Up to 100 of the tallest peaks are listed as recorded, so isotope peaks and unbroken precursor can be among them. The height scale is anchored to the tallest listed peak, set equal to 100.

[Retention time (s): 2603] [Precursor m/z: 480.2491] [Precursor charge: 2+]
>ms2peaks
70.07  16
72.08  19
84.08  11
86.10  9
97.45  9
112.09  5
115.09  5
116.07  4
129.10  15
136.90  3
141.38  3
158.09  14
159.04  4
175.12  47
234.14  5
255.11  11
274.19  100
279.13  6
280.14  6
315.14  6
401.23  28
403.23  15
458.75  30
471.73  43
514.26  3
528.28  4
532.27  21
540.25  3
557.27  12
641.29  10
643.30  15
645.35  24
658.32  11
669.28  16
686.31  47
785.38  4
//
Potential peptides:
1) [Carbamyl]-DRLEEVR	90%
Formula: C38H66N14O15
Monoisotopic mass: 958.4832 Da
Precursor mass error: +0.5 ppm
Residues whose order the peaks leave open: none
Fragment annotation: 72.08 immonium V, 86.10 immonium L/I, 112.09 immonium R-NH3, 158.09 y1-NH3, 159.04 b1, 175.12 y1, 274.19 y2, 279.13 b4^2, 315.14 b2, 401.23 y6^2, 403.23 y3, 471.73 prec-NH3^2, 514.26 y4-H2O, 528.28 int RLEE, 532.27 y4, 540.25 b4-NH3, 557.27 b4, 645.35 y5, 658.32 a5, 669.28 b5-NH3, 686.31 b5, 785.38 b6

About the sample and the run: The digest was prepared with trypsin. Tandem mass spectra were obtained on Q Exactive Plus.